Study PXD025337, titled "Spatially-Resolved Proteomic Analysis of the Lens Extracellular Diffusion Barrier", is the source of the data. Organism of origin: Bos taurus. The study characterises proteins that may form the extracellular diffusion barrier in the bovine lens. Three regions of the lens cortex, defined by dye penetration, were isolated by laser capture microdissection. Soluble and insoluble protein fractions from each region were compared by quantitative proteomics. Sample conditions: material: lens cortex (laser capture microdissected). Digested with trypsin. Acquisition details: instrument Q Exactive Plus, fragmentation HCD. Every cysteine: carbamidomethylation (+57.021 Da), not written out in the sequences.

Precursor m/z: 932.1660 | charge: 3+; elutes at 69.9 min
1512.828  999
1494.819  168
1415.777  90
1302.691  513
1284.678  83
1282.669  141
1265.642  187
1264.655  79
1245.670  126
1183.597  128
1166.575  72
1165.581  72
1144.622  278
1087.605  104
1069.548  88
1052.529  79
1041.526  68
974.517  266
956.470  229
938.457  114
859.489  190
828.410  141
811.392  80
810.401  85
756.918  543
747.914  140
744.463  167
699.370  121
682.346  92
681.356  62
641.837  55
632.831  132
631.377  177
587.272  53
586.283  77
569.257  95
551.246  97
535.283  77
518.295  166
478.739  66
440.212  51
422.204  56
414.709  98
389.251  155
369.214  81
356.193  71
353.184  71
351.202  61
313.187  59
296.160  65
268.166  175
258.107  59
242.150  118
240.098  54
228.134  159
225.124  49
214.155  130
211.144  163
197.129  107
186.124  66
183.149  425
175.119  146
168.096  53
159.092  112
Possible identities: {"QLAGSELEQLNVPIGTGLDDILETIR": 0.99}
PTMs: none | Elemental formula: C121H204N32O43 | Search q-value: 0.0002 | Neutral mass: 2793.476 Da | Order not fixed by the main ion series: Q1-L2, G4-E6, T24-I25
Peak assignments: 1512.828 [y14], 756.918 [y14++], 1302.691 [y12], 183.149 [int PI-CO], 1144.622 [y10], 974.517 [y8], 956.470 [b9], 859.489 [y7], 1265.642 [b12-NH3], 631.377 [y5], 268.166 [int PIG], 1494.819 [y14-H2O], 744.463 [y6], 518.295 [y4], 211.144 [int PI], 228.134 [int LN], 389.251 [y3], 175.119 [y1], 1282.669 [b12], 828.410 [b8], 747.914 [y14-H2O++], 214.155 [a2], 1183.597 [b11], 1245.670 [y11], 699.370 [b7], 242.150 [b2], 938.457 [b9-H2O], 197.129 [int VP], 1087.605 [y9], 569.257 [b6-NH3], 682.346 [b7-NH3], 1415.777 [y13], 1069.548 [b10], 810.401 [b8-H2O], 1284.678 [y12-H2O], 369.214 [int PIGT], 811.392 [b8-NH3], 1264.655 [b12-H2O], 1052.529 [b10-NH3], 586.283 [b6], 1165.581 [b11-H2O], 1166.575 [b11-NH3], 353.184 [b4-NH3], 356.193 [int QLN], 186.124 [y3-H2O++], 296.160 [b3-NH3], 681.356 [b7-H2O], 258.107 [int EQ], 313.187 [b3], 240.098 [int EQ-H2O], 440.212 [b5-NH3], 225.124 [b2-NH3]